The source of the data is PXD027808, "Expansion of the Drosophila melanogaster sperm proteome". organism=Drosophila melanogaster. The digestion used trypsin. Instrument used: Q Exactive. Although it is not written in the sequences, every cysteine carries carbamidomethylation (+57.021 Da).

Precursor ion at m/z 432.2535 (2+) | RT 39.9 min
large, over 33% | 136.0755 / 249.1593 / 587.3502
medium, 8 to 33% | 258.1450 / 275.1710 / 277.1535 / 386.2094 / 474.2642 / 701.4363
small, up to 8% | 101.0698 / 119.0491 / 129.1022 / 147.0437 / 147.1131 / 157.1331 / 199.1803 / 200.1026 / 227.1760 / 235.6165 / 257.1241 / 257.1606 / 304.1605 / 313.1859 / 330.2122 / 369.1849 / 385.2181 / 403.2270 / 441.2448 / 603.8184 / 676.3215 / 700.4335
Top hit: YLLAQQK
Chance of being right: 0.99
Modifications: none
Molecular formula: C40H66N10O11
Precursor error: +1.4 ppm
Explained intensity: 90%
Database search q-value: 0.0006
Observed mass: 862.492 Da
Explained peaks: y1 at 147.1131 | y2 at 275.1710 | y3 at 403.2270 | y4 at 474.2642 | y5 at 587.3502 | y6 at 700.4335 | b2 at 277.1535 | y1-H2O at 129.1022 | y2-H2O at 257.1606 | y2-NH3 at 258.1450 | y3-H2O at 385.2181 | a2 at 249.1593 | internal-LL-CO at 199.1803 | internal-AQ at 200.1026 | internal-LL at 227.1760 | internal-QQ at 257.1241 | internal-LAQ at 313.1859 | internal-LAQQ at 441.2448 | imm(Q) at 101.0698 | imm(Y) at 136.0755